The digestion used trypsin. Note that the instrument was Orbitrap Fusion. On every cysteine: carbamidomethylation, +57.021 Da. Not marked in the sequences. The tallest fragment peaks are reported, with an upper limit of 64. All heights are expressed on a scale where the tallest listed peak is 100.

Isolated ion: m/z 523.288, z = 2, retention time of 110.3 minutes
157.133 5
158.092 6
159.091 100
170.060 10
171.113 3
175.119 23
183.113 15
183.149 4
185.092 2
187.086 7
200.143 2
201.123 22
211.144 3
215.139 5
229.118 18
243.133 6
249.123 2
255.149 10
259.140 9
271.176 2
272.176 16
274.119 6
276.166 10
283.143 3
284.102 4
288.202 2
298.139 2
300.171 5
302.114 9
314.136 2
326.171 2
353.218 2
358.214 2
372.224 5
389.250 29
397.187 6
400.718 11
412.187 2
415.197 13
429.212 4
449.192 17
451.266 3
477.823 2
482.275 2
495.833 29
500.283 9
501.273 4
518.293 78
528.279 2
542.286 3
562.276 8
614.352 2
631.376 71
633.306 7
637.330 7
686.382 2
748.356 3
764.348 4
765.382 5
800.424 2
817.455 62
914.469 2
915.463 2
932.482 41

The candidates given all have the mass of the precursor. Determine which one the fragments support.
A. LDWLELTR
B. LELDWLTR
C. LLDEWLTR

Option A.

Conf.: 99%
Annotated peaks: y1-NH3 (158.092); immonium W (159.091); y1 (175.119); a2 (201.123); int LT (215.139); b2 (229.118); int LE (243.133); y2-NH3 (259.140); int WL-CO (272.176); int DW-CO (274.119); y2 (276.166); int WL (300.171); int DW (302.114); y3-NH3 (372.224); y3 (389.250); b3-H2O (397.187); y6-NH3^2 (400.718); b3 (415.197); int WLE (429.212); y4-H2O (500.283); y4 (518.293); b4 (528.279); y5-NH3 (614.352); y5 (631.376); y6-NH3 (800.424); y6 (817.455); y7-H2O (914.469); y7-NH3 (915.463); y7 (932.482)